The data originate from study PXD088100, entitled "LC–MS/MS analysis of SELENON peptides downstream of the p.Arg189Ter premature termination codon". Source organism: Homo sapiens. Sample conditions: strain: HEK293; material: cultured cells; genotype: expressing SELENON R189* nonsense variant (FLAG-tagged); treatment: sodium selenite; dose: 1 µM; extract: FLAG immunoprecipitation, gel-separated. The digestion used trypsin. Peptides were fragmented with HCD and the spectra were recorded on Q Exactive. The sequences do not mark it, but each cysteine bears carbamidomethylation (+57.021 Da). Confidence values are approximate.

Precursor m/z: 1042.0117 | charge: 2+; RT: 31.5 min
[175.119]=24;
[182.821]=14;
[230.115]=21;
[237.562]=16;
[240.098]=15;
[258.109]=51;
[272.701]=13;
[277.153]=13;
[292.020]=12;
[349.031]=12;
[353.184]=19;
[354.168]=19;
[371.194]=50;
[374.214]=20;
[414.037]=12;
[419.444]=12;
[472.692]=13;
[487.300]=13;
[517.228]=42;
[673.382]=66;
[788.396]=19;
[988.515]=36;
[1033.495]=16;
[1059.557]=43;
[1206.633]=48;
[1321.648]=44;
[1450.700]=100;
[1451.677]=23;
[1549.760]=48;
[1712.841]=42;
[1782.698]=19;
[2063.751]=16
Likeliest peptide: QELYVEDFASIDWLAQR
P(correct): 99%
Competing matches: none close
Modifications: none; Formula: C95H139N23O30; Bond coverage: 13 of 16; From protein: Lanosterol synthase (LSS, P48449); Protein positions: 261-277; Measured neutral mass: 2082.009 Da
Assigned peaks: 175.119 is y1; 230.115 is a2; 240.098 is b2-H2O; 258.109 is b2; 277.153 is internal LY; 353.184 is b3-H2O; 354.168 is b3-NH3; 371.194 is b3; 374.214 is y3; 487.300 is y4; 517.228 is b4-NH3; 673.382 is y5; 788.396 is y6; 988.515 is y8; 1033.495 is precursor-NH3++; 1059.557 is y9; 1206.633 is y10; 1321.648 is y11; 1450.700 is y12; 1549.760 is y13; 1712.841 is y14